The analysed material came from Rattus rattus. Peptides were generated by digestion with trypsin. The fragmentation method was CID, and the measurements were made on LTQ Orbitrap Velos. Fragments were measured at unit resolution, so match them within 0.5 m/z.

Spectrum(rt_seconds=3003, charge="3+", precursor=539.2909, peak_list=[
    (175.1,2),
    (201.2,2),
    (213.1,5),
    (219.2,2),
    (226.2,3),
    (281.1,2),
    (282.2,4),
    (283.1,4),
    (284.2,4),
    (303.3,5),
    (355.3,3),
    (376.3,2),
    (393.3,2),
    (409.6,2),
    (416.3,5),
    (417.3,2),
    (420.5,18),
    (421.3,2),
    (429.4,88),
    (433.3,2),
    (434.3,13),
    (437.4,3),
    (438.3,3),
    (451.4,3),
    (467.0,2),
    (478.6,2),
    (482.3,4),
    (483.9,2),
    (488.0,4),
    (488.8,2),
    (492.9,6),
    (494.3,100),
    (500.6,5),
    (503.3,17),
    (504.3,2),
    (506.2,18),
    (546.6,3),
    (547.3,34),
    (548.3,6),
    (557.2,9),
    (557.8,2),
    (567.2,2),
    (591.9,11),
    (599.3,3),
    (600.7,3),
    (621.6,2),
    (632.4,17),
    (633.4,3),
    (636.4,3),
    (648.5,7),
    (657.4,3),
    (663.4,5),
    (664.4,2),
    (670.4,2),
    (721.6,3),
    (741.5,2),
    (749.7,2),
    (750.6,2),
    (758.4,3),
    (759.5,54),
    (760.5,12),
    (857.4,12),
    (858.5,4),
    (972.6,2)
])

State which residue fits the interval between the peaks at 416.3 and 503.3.
gap=87.0; residue=serine (S); residue mass=87.0

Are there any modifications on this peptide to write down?
Yes. Modification list: an iTRAQ 8-plex tag on the N-terminus.

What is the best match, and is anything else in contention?
[iTRAQ8plex]-ELPDPQESIQR
Estimated confidence: 0.99

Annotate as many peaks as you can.
429.4 [y7++]; 759.5 [b4]; 547.3 [b2]; 503.3 [y4]; 632.4 [y5]; 434.3 [b1]; 857.4 [y7]; 591.9 [y10++ or b8-H2O++]; 557.2 [b7++]; 492.9 [b6++]; 303.3 [y2]; 416.3 [y3]; 858.5 [y7 iso1]; 633.4 [y5 iso1]; 657.4 [b9++]; 721.6 [b10++]; 504.3 [y4 iso1]; 972.6 [y8]; 417.3 [y3 iso1]

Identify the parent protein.
Serotransferrin (TF, Q29443, Bos taurus), residues 156 to 166.

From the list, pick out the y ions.
y2, y3, y4, y5, y7 and y8.

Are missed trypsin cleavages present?
Count: 0.

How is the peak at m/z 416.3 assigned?
That's y3 at m/z 416.3, in other words the last 3 residues (IQR), charge 1+.